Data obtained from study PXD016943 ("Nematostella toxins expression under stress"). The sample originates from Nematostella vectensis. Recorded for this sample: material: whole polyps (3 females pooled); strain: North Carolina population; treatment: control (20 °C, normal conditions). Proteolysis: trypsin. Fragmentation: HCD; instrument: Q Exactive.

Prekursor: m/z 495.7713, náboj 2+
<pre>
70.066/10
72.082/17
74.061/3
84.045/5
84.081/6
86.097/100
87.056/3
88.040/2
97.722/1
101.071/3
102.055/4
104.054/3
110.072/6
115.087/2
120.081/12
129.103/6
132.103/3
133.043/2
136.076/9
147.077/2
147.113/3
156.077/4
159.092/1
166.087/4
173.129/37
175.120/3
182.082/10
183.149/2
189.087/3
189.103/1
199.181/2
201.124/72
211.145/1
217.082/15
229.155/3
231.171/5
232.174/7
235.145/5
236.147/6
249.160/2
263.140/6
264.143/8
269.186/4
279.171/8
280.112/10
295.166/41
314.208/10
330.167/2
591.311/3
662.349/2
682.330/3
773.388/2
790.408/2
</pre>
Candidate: SLQMDVLGK (fairly high)
Modifications: none
Molecular formula: C42H75N11O14S
Explained intensity: 54%
Bonds covered: 3 of 8
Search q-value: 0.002
Species: Nematostella vectensis
Observed mass: 989.528 Da
Residues the ladder does not order: S1-L2, M4-G8
Fragment annotation:
m/z 72.082: V immonium
m/z 84.045: Q-NH3 immonium
m/z 84.081: K-NH3 immonium
m/z 86.097: L/I immonium
m/z 88.040: D immonium
m/z 101.071: Q immonium
m/z 104.054: M immonium
m/z 129.103: y1-H2O
m/z 147.113: y1
m/z 173.129: a2
m/z 201.124: b2
m/z 662.349: y6
m/z 773.388: y7-NH3
m/z 790.408: y7